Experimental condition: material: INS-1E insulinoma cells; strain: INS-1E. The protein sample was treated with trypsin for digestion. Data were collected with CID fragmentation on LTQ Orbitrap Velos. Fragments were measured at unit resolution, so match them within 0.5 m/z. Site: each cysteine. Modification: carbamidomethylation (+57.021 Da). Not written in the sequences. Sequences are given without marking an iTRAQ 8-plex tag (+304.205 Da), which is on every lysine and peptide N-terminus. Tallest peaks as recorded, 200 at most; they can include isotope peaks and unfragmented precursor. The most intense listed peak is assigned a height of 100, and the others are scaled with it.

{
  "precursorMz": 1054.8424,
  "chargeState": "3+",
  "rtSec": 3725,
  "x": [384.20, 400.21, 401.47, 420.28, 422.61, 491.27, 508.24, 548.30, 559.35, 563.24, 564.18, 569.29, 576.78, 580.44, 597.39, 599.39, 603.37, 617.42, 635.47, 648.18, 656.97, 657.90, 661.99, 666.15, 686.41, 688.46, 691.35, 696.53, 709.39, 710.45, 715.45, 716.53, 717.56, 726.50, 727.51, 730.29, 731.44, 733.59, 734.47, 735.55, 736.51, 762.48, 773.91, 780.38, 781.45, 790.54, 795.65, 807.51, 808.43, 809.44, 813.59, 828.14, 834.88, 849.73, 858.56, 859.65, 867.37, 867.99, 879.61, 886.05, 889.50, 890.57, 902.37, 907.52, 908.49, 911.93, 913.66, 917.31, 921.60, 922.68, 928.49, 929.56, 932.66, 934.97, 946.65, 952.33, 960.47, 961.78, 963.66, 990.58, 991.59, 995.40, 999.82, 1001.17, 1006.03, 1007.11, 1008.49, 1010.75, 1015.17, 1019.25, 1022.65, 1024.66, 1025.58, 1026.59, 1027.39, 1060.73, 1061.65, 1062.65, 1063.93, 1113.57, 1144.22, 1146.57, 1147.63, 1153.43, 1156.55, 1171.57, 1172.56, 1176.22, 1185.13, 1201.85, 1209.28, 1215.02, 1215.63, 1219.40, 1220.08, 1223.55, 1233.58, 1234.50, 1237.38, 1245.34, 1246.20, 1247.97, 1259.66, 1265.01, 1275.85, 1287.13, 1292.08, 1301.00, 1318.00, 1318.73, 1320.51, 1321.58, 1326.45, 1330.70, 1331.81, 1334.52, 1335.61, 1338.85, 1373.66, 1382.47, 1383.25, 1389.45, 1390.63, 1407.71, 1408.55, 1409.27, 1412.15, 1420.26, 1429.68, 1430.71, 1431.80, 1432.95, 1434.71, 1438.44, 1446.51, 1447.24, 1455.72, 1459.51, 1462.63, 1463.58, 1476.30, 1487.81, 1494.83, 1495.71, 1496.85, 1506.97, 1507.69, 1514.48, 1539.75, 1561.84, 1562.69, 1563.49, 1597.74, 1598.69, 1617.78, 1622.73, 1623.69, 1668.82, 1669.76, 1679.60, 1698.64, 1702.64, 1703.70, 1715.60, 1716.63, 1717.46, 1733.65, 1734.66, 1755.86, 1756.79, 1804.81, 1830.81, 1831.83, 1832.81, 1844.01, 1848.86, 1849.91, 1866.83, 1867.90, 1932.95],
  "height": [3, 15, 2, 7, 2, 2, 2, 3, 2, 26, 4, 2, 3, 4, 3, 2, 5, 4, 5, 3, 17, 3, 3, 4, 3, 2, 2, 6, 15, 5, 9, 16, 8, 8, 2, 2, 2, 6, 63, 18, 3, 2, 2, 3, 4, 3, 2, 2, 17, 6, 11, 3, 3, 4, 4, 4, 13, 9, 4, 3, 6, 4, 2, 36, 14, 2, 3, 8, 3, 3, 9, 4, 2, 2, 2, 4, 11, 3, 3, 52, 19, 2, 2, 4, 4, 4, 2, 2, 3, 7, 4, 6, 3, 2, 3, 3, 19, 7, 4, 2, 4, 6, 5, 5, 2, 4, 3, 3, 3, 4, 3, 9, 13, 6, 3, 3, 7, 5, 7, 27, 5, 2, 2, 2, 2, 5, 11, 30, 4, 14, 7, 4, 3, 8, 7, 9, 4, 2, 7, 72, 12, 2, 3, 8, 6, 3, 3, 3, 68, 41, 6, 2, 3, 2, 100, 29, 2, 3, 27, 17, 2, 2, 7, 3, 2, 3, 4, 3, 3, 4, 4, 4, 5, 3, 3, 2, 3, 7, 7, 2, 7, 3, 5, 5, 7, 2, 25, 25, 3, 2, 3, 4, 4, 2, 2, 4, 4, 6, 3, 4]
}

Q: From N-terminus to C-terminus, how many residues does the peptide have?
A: 27 residues long.

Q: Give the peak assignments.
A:
y3 +QPR 400.21
y4 +Y 563.24
y7 +DSY 928.49
y8 +W(+31.99) 1146.57
y9 +S 1233.58
y10 +S 1320.51
y15 1733.65
y15²⁺ 867.37
y16²⁺ +V 917.31
y22²⁺ 1215.02
b3 +AAT 548.30
b4 +S 635.47
b5 +V 734.47
b7 +PE 960.47
b8 +T 1061.65
b10 +PT 1259.66
b11 +A 1330.70
b12 +V 1429.68
b12²⁺ 715.45
b15 +PAA 1668.82
b16 +S 1755.86
b23²⁺ 1301.00
b24²⁺ +Y 1382.47
b25²⁺ +Q 1446.51
y5-NH3 709.39
b5-H2O 716.53
y6 or b6-H2O 813.59
b23-H2O²⁺ or b23-NH3²⁺ 1292.08
y4 isotope 564.18
y5-NH3 isotope 710.45
b5-H2O isotope 717.56
b5 isotope 735.55
y7 isotope 929.56
b8 isotope 1062.65
y8 isotope 1147.63
y9 isotope 1234.50
y10 isotope 1321.58
b11 isotope 1331.81
b12 isotope 1430.71
b15 isotope 1669.76
y15 isotope 1734.66
b16 isotope 1756.79

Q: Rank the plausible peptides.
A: AATSVPETPTAVPAASSSSW(+31.99)DSYYQPR, good